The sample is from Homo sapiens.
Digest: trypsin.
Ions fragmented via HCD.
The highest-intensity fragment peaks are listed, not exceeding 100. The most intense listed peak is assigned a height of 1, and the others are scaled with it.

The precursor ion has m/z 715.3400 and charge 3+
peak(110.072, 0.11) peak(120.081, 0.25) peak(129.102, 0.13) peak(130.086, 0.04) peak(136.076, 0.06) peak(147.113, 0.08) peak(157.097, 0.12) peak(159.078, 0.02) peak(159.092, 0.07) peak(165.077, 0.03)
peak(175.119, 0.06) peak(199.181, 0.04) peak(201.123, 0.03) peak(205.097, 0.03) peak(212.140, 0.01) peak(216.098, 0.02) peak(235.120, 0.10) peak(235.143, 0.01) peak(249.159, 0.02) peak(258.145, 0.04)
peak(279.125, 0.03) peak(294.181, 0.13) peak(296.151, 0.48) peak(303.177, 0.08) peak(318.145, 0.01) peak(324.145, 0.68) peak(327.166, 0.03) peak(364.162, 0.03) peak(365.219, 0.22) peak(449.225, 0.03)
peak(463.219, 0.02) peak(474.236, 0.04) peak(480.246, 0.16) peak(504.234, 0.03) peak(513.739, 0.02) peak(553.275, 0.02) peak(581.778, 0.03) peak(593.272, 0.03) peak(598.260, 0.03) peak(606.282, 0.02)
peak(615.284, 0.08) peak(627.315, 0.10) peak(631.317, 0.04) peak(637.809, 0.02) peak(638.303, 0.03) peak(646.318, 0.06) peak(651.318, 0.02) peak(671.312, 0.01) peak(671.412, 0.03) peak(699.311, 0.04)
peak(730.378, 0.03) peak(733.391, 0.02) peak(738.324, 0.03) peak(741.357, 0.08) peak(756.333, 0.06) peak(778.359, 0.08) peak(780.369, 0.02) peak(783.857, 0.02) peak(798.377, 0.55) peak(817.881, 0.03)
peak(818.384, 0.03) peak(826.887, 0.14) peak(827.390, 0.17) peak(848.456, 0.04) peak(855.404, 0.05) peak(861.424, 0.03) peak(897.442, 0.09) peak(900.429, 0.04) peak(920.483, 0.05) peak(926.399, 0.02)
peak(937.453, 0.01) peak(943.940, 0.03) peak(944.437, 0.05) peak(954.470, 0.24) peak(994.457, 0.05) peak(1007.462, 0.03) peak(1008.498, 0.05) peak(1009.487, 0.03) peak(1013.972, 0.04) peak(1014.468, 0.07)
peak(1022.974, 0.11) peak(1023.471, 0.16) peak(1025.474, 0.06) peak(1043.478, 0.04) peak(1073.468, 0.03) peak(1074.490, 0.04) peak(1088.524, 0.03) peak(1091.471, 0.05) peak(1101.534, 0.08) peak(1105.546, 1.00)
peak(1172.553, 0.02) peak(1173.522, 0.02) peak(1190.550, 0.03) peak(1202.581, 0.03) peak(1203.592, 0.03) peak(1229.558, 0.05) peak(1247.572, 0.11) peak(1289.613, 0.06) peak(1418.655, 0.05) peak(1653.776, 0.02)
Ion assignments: 110.072 (imm(H)) | 120.081 (imm(F)) | 129.102 (a2) | 130.086 (y1-NH3) | 147.113 (y1) | 157.097 (b2) | 159.078 (int GT) | 205.097 (int FG) | 235.120 (int PH) | 258.145 (b3) | 294.181 (y2) | 327.166 (b4-H2O) | 364.162 (int PHE) | 365.219 (y3) | 449.225 (y8++) | 463.219 (y4-NH3) | 474.236 (b5-H2O) | 480.246 (y4) | 615.284 (b12-H2O++) | 627.315 (y5) | 699.311 (int PHESTF) | 741.357 (y6) | 778.359 (y14++) | 798.377 (y7) | 817.881 (y15-H2O++) | 818.384 (y15-NH3++) | 826.887 (y15++) | 827.390 (y15++ isotope) | 855.404 (b8) | 897.442 (y8) | 900.429 (y16++) | 937.453 (y9-NH3) | 943.940 (y17++) | 944.437 (y17++ isotope) | 954.470 (y9) | 994.457 (y18++) | 1013.972 (y19-H2O++) | 1014.468 (y19-NH3++) | 1022.974 (y19++) | 1023.471 (y19++ isotope) | 1025.474 (b10-H2O) | 1043.478 (b10) | 1101.534 (y10) | 1172.553 (b11-H2O) | 1190.550 (b11) | 1202.581 (y11) | 1203.592 (y11 isotope) | 1229.558 (b12-H2O) | 1247.572 (b12) | 1289.613 (y12) | 1418.655 (y13)
Interpretation: VGTSFPHESTFGVGNFN[+0.9840]AFK
Chance of being right: 99%
Formula: C99H138N24O30; Bonds covered: 19 of 19; Neutral mass: 2142.998 Da; Residues the ladder does not order: none